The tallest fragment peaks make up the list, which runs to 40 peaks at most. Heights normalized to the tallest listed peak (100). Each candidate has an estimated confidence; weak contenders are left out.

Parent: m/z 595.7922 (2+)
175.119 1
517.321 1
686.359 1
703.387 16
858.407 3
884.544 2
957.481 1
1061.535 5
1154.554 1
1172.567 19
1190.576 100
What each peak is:
ion	m/z
precursor	1190.576
y6	703.387
y10	1061.535
y8-NH3	858.407
y1	175.119
y6-NH3	686.359
y9-NH3	957.481
y4	517.321
Assignment: ESVGDGERVSR
ID confidence: 90%
Other contenders: none found
Mods: none; Molecular formula: C46H79N17O20; Calculated mass: 1189.5687 Da; Mass error: +0.9 ppm; Intensity explained: 85%; Protein: Alpha-2-macroglobulin receptor-associated protein (LRPAP1, P30533); Position in protein: 309-319; Protein's organism: Homo sapiens; Residues whose order the peaks leave open: S2-D5, G6-E7, R8-S10

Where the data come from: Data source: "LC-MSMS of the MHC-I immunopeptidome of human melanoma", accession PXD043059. The sample was obtained from Homo sapiens. The sample: extract: MHC class I immunoprecipitated peptides. Digestion protocol: none (no protease). The measurements were made on orbitrap.